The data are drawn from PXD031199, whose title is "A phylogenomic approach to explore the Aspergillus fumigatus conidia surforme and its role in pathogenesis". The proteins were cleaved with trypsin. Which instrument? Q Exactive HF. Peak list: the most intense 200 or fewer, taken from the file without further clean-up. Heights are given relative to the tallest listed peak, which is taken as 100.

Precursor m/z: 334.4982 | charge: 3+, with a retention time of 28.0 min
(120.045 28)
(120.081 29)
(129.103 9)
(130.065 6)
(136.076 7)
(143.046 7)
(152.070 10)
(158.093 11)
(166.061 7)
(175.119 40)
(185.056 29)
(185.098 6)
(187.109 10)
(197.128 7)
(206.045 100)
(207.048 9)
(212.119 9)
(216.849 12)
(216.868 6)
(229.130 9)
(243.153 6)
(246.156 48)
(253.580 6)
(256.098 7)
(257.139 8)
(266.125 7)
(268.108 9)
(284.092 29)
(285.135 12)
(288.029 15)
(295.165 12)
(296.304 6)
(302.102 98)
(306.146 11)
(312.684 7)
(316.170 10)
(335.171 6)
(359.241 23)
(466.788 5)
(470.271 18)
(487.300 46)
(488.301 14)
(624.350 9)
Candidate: DDFHQIAR
Confidence in the match: 99%
Share of listed intensity explained: 32%
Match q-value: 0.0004
Specificity: one end was not made by the enzyme
Annotated peaks:
175.119,y1
246.156,y2
359.241,y3
487.300,y4
312.684,y5 2+
158.093,y1-NH3
229.130,y2-NH3
470.271,y4-NH3
120.081,Imm-F
488.301,y4 isotope